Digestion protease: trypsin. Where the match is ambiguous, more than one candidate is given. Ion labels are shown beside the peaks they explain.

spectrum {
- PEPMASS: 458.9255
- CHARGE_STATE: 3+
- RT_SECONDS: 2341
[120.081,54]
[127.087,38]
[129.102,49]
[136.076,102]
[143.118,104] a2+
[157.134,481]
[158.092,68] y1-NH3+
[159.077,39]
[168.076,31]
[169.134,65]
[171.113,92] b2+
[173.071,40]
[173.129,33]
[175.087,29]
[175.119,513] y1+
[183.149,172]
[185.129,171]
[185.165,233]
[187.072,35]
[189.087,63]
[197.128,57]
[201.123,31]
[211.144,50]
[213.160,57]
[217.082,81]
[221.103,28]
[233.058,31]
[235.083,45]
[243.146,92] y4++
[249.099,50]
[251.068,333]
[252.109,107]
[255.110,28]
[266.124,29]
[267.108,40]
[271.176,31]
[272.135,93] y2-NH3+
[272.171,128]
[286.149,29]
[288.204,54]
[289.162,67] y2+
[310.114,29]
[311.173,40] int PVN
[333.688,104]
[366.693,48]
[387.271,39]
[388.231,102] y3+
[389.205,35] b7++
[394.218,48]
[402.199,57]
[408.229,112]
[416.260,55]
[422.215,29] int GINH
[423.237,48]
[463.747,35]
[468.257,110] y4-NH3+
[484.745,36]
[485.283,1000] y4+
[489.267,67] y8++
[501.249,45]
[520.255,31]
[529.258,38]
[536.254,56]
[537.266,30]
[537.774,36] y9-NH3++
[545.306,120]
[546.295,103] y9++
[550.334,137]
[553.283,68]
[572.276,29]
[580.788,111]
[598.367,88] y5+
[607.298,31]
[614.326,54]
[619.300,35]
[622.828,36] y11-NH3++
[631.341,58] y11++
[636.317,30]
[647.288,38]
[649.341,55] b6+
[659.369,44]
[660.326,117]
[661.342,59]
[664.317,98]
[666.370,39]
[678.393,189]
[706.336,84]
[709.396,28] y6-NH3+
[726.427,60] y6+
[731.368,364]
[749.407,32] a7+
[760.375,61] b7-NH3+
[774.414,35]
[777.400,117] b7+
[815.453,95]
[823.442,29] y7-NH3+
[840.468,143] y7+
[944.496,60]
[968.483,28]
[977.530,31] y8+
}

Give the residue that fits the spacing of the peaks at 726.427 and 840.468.
Taking the difference yields 114.041, in agreement with asparagine (N), residue mass 114.043.

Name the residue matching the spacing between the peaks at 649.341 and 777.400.
Gap: 128.059 | Match: glutamine (Q) | Residue mass: 128.059

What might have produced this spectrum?
LGINHNQLPVNR
Certainty: almost certain
Apparently also in the isolation window: VLSEEHQYVLR, 3+, precursor 458.25. Ions: 213.160 (b2+), 288.204 (y2+), 387.271 (y3+), 550.334 (y4+), 678.393 (y5+), 815.453 (y6+), 944.496 (y7+)